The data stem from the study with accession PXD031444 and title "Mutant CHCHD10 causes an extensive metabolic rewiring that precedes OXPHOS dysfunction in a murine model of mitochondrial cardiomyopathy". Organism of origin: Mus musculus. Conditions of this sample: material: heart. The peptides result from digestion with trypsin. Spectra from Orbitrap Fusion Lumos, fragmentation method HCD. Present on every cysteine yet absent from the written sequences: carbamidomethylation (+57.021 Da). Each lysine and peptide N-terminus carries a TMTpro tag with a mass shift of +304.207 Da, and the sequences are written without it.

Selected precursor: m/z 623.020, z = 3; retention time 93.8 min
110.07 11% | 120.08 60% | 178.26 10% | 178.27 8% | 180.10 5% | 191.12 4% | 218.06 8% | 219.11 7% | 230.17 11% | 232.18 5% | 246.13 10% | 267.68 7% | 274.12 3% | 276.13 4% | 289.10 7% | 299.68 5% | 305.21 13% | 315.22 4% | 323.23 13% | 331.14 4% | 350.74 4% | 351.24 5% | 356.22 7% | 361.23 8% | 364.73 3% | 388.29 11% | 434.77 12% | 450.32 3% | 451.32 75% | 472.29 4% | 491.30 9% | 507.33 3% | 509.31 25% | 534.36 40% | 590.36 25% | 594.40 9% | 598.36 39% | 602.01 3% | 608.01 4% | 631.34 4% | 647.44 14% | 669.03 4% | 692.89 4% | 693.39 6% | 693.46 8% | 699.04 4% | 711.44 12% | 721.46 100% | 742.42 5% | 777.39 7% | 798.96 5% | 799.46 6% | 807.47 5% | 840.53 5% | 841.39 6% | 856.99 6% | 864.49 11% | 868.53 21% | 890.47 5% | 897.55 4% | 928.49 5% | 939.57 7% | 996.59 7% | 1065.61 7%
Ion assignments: 721.46 (b(4)); 451.32 (y(1)); 120.08 (imm. F); 534.36 (y(2)-CH4SO); 598.36 (y(2)); 509.31 (b(2)); 868.53 (b(5)); 647.44 (y(3)-CH4SO); 305.21 (intact tag); 711.44 (y(3)); 864.49 (y(5)-CH4SO); 246.13 (internal CL-CO); 491.30 (b(2)-H2O); 594.40 (a(3)); 218.06 (internal GC); 693.46 (a(4)); 996.59 (b(7)); 267.68 (y(2)-CH4SO++); 939.57 (b(6)); 356.22 (y(3)++); 219.11 (internal FA); 289.10 (internal AGC); 807.47 (y(4)-CH4SO); 840.53 (a(5)); 928.49 (y(5)); 299.68 (y(2)++); 191.12 (internal FA-CO); 276.13 (internal FAG); 331.14 (internal GCL); 274.12 (internal CL)
Possible peptides:
  GFLVFAGCLM(+15.99)K, probability 99%
Modified residues: oxidation on M10
Bonds covered: 8 of 10